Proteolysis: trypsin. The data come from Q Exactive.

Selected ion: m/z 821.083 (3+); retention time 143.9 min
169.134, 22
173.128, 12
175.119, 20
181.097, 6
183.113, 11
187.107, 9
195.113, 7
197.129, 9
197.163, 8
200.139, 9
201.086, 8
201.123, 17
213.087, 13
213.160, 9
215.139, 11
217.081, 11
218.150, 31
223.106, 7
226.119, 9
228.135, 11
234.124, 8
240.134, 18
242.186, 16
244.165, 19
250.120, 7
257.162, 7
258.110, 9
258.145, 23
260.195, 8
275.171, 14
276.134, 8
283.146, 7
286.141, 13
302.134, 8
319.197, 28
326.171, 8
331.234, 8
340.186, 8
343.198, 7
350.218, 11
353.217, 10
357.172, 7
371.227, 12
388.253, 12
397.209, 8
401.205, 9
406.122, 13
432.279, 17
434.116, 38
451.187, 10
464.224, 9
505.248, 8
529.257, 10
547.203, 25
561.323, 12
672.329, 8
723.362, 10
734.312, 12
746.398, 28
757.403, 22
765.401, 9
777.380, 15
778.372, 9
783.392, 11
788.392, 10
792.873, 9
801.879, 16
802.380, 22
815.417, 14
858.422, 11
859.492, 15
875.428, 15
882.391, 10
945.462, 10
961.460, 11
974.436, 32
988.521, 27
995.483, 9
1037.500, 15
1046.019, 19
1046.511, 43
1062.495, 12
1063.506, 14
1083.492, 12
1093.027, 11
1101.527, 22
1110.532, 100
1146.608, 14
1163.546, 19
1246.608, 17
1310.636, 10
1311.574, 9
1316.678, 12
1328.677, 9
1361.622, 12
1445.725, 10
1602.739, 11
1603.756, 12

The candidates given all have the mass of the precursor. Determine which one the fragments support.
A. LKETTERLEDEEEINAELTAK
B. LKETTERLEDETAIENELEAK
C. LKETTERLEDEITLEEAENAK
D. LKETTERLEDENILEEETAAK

Answer: A

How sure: 0.99
Ion assignments: y2 (218.150); y3 (319.197); y4 (432.279); y5 (561.323); y7 (746.398); y8 (859.492); y9 (988.521); y11 (1246.608); y12 (1361.622); y14 (1603.756); y14²⁺ (802.380); y17²⁺ (995.483); y18²⁺ (1046.019); y19²⁺ (1110.532); b2 (242.186); b3 (371.227); b13 (1602.739); b13²⁺ (801.879); b14²⁺ (858.422); y2-H2O (200.139); y2-NH3 (201.123); y12-H2O²⁺ (672.329); y18-NH3²⁺ (1037.500); y19-H2O²⁺ (1101.527); b3-H2O (353.217); b13-H2O²⁺ (792.873); b18-NH3²⁺ (1063.506); precursor-NH3³⁺ (815.417); y18²⁺ isotope (1046.511)